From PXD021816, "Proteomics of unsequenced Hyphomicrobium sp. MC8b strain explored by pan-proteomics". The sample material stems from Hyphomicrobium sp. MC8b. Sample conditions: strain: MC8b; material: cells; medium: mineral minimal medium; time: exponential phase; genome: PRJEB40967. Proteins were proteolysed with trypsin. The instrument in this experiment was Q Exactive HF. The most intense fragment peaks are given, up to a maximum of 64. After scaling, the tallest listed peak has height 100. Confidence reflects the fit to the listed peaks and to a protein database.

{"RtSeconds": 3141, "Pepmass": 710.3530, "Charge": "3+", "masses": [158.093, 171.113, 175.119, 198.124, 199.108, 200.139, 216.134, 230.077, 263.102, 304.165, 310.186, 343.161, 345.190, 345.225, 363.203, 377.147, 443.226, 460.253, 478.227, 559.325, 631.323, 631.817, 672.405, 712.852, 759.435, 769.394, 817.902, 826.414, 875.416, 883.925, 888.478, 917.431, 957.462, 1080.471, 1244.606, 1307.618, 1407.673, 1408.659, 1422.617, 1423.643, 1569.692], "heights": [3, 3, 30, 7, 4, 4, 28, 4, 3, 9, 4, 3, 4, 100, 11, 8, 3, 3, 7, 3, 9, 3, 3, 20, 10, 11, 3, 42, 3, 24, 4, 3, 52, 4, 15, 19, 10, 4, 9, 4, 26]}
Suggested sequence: SKFDNLYGC(+57.02)RESLVDGIR (very strong, 99%)
PTMs: carbamidomethylation on C9; Precursor mass error: +0.0 ppm; Share of listed intensity explained: 83%; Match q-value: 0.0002
Annotation: 158.09 is y1-NH3 | 171.11 is GI internal | 175.12 is y1 | 198.12 is b2-H2O | 199.11 is b2-NH3 | 216.13 is b2 | 230.08 is DN internal | 263.10 is FD internal | 343.16 is DNL internal | 345.19 is b3-H2O | 345.23 is y3 | 363.20 is b3 | 377.15 is FDN internal | 443.23 is y4-NH3 | 460.25 is y4 | 478.23 is b4 | 559.33 is y5 | 631.32 is y11^2 | 672.41 is y6 | 712.85 is y12^2 | 759.44 is y7 | 769.39 is y13^2 | 817.90 is y14-NH3^2 | 826.41 is y14^2 | 875.42 is y15-NH3^2 | 883.93 is y15^2 | 888.48 is y8 | 957.46 is y16^2 | 1244.61 is y11-NH3 | 1407.67 is y12-NH3